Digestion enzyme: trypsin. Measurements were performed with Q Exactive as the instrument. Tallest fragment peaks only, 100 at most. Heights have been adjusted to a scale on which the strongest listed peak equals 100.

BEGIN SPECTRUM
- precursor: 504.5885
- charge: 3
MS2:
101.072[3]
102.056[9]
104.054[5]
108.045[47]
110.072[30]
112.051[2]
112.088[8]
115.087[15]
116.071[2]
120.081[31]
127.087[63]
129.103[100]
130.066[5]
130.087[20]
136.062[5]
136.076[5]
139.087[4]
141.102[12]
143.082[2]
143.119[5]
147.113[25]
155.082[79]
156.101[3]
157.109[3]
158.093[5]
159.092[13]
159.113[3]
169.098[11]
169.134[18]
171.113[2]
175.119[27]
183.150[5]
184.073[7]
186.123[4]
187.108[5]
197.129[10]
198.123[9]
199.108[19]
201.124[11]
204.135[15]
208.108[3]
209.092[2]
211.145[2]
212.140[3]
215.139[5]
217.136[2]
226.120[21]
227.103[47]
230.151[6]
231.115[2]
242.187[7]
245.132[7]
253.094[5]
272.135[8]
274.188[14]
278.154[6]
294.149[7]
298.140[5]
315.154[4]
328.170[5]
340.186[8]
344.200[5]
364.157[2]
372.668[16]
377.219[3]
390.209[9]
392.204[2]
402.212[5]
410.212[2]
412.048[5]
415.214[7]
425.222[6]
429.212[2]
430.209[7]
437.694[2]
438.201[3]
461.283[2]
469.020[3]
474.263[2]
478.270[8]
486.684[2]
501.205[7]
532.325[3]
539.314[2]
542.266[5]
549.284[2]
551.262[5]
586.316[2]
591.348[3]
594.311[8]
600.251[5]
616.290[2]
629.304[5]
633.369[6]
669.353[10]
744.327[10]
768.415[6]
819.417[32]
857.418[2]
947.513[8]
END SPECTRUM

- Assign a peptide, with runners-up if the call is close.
  1. DKDRNDIITFM[Oxidation]K 99%

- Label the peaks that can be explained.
  104.05 [immonium M] | 112.09 [immonium R-NH3] | 120.08 [immonium F] | 129.10 [y1-H2O] | 130.09 [y1-NH3] | 147.11 [y1] | 226.12 [b2-H2O] | 227.10 [b2-NH3] | 230.15 [y2-CH4SO] | 294.15 [y2] | 315.15 [b5++] | 364.16 [b6-NH3++] | 372.67 [b6++] | 377.22 [y3-CH4SO] | 429.21 [b7++] | 478.27 [y4-CH4SO] | 542.27 [y4] | 591.35 [y5-CH4SO] | 629.30 [b5] | 744.33 [b6] | 857.42 [b7]

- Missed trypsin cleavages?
  Missed sites: 2, after K2 and R4.

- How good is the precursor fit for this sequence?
  We calculate m/z 504.5889, so the error is -0.9 ppm.

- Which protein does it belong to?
  Cytochrome c (cyc-1, P00048), residues 93 to 104.

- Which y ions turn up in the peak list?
  y1, y2 and y4.